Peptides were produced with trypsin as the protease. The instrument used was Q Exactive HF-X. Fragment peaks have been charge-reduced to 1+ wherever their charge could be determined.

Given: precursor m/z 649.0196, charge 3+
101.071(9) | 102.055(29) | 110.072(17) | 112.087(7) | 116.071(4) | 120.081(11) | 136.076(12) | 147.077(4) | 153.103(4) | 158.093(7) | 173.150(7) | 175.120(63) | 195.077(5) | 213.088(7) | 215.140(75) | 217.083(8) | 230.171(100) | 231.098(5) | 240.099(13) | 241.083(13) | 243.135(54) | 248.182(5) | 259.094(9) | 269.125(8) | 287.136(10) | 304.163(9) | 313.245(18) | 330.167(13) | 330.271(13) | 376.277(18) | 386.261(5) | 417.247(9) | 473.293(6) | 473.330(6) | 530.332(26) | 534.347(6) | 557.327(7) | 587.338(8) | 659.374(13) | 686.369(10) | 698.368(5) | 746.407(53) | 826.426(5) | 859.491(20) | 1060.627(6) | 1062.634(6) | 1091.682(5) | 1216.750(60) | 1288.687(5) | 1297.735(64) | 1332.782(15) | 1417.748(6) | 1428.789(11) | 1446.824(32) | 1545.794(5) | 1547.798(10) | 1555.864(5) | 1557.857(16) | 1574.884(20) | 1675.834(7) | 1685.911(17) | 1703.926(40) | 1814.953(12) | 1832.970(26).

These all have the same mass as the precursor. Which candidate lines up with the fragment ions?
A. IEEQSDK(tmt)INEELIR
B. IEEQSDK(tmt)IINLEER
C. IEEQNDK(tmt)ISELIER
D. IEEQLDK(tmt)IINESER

C, peptide IEEQNDK(tmt)ISELIER. Count the b and y ions that match: 4 for A, 3 for B, 9 for C and 3 for D.

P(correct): 99%
What each peak is:
175.120: y1
304.163: y2
417.247: y3
530.332: y4
659.374: y5
746.407: y6
859.491: y7
1216.750: y8
243.135: b2
158.093: y1-NH3
287.136: y2-NH3
1428.789: y10-NH3
1555.864: y11-H2O
1814.953: y13-NH3
215.140: a2
217.083: internal SE
231.098: internal EE-CO
241.083: internal EE-H2O
259.094: internal EE
330.167: internal ISE
473.293: internal DK(tmt)
587.338: internal NDK(tmt)
101.071: imm(Q)
102.055: imm(E)
112.087: imm(R-NH3)
230.171: whole tag